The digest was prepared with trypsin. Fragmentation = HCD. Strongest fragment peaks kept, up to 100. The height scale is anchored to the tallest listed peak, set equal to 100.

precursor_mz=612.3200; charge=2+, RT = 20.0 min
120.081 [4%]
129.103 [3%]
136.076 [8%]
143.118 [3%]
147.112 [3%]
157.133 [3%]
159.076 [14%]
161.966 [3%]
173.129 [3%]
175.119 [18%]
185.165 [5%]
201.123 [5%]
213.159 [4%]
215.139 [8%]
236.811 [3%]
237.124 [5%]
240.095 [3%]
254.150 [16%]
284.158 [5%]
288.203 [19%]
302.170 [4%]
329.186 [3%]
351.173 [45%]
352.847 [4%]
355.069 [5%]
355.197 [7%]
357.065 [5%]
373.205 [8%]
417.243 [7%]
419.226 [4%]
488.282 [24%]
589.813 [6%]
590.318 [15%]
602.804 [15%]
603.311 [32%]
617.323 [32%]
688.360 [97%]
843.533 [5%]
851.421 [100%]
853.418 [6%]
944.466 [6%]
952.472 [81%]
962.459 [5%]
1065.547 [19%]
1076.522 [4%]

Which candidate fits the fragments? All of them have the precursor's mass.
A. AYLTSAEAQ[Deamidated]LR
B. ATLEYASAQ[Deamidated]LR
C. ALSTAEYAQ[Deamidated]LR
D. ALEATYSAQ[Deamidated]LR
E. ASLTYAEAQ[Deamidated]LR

Answer: E
The b and y ion matches total 6 for A, 4 for B, 7 for C, 4 for D and 11 for E.

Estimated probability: 99%
Explained peaks:
* 136.076 = Imm-Y
* 159.076 = b2
* 173.129 = int SL-CO
* 175.119 = y1
* 201.123 = int SL
* 215.139 = int LT
* 254.150 = b3-H2O
* 284.158 = int SLT-H2O
* 288.203 = y2
* 302.170 = int SLT
* 355.197 = b4-H2O
* 373.205 = b4
* 417.243 = y3
* 488.282 = y4
* 603.311 = precursor-H2O++
* 617.323 = y5
* 688.360 = y6
* 851.421 = y7
* 952.472 = y8
* 1065.547 = y9